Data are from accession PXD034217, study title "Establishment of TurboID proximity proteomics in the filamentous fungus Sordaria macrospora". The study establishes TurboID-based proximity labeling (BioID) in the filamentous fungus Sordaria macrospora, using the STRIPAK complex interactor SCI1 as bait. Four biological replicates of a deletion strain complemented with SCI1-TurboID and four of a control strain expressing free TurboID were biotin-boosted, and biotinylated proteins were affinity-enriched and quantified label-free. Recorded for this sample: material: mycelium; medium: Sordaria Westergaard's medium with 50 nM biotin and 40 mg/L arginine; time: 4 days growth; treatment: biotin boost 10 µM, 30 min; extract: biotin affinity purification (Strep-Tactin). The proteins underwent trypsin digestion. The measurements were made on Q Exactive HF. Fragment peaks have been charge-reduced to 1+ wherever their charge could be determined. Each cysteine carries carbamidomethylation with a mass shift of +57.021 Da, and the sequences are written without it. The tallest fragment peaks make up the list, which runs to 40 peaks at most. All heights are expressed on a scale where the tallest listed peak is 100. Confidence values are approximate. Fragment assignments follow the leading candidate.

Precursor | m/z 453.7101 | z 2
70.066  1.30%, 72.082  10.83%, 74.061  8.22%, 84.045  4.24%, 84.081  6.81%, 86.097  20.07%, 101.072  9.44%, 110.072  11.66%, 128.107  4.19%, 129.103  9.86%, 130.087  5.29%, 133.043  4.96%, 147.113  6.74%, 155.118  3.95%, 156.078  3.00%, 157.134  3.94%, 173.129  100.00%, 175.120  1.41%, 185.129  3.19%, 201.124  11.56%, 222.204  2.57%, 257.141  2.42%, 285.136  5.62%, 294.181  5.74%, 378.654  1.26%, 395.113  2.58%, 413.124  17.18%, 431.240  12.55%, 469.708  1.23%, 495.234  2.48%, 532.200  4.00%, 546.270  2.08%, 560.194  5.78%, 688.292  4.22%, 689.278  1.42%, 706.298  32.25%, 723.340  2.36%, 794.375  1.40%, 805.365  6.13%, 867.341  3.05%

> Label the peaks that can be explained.
72.08 is immonium V; 74.06 is a1; 84.08 is immonium K-NH3; 110.07 is immonium H; 129.10 is y1-H2O; 130.09 is y1-NH3; 133.04 is immonium C(cam); 147.11 is y1; 173.13 is a2; 201.12 is b2; 257.14 is internal HF-CO; 285.14 is internal HF; 294.18 is y2; 413.12 is internal CDH; 431.24 is y3; 546.27 is y4; 560.19 is internal CDHF; 688.29 is y5-H2O; 689.28 is y5-NH3; 706.30 is y5; 805.37 is y6

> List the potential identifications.
1. TVCDHFK | 99%

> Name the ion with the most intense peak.
m/z 173.129 is identified as a2, representing the first 2 residues (TV), charge 1+, minus CO.

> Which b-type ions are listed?
b2.